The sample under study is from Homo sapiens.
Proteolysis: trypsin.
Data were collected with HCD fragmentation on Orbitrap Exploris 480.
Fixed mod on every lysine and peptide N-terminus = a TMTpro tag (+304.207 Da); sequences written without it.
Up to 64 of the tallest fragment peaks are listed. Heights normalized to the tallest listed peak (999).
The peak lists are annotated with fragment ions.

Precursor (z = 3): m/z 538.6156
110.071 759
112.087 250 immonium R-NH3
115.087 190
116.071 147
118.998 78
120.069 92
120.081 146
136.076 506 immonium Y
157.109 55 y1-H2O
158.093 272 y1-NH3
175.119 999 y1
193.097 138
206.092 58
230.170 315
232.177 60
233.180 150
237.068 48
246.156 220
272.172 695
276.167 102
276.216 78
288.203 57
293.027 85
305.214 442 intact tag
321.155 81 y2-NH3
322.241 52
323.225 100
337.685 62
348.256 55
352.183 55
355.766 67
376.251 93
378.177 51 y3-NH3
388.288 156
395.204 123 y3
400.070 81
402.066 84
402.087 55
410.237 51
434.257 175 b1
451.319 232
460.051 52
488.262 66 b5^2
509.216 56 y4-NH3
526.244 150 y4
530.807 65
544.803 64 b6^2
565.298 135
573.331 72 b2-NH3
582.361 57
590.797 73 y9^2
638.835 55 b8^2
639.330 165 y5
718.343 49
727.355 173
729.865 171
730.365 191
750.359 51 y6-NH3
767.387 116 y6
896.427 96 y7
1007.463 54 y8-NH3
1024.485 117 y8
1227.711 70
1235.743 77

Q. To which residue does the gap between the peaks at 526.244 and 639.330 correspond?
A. For a gap of 113.086, the match is leucine or isoleucine (L/I), with residue mass 113.084.

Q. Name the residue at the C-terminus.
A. Arginine [R].

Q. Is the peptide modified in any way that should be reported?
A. The answer is no.

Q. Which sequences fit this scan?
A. ERQEQLMGYR
Estimated confidence: 99%

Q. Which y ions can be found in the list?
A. y1, y3, y4, y5, y6, y7, y8 and y9.